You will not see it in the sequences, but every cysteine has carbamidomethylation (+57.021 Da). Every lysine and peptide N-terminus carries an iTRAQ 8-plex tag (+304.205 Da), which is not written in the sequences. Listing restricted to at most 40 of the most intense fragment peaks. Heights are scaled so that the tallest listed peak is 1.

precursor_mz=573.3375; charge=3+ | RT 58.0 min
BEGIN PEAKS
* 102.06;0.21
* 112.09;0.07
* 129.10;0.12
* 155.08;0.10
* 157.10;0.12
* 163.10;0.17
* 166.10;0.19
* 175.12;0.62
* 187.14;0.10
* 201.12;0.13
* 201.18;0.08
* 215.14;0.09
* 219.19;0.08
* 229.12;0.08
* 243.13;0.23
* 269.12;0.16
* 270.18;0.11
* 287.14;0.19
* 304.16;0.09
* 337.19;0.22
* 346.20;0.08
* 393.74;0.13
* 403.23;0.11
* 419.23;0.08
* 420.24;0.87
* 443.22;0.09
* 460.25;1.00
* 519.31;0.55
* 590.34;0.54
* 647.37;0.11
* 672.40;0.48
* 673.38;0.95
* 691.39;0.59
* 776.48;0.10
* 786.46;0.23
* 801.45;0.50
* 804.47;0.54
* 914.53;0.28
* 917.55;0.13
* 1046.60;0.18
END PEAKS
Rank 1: DVATLLEVLGVER [99%]
PTMs: only the fixed ones; Elemental formula: C69[13C]7H132N19[15N]O24; Calculated monoisotopic mass: 1716.9929 Da; Precursor mass error: -1.3 ppm; Share of listed intensity explained: 87%; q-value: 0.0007; Protein: Ribosome assembly protein 3 (PCOR1329_LOCUS54395, A0ABN9V3X3); Protein positions: 64-76; Observed mass: 1716.991 Da
Assignments:
BEGIN PEAKS
* 102.06;0.21 immonium E
* 112.09;0.07 immonium R-17
* 129.10;0.12 internal GV-28
* 155.08;0.10 ?
* 157.10;0.12 internal GV
* 163.10;0.17 ?
* 166.10;0.19 ?
* 175.12;0.62 y1
* 187.14;0.10 internal TL-28
* 201.12;0.13 internal EV-28
* 201.18;0.08 ?
* 215.14;0.09 internal TL
* 219.19;0.08 ?
* 229.12;0.08 internal EV
* 243.13;0.23 internal LE
* 269.12;0.16 ?
* 270.18;0.11 internal VLG
* 287.14;0.19 y2-17
* 304.16;0.09 y2
* 337.19;0.22 ?
* 346.20;0.08 ?
* 393.74;0.13 ?
* 403.23;0.11 y3
* 419.23;0.08 ?
* 420.24;0.87 b1
* 443.22;0.09 y4-17
* 460.25;1.00 y4
* 519.31;0.55 b2
* 590.34;0.54 b3
* 647.37;0.11 ?
* 672.40;0.48 y6
* 673.38;0.95 b4-18
* 691.39;0.59 b4
* 776.48;0.10 a5
* 786.46;0.23 b5-18
* 801.45;0.50 y7
* 804.47;0.54 b5
* 914.53;0.28 y8
* 917.55;0.13 b6
* 1046.60;0.18 b7
END PEAKS

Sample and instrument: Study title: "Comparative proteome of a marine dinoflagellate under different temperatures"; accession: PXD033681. The sample is from Prorocentrum donghaiense. Sample conditions: material: cells; medium: K medium in filtered seawater (30 psu); itraq mix: 19, 22, 25 and 28 °C, two biological replicates each. The peptides result from digestion with trypsin. MS/MS on Q Exactive, fragmentation by HCD.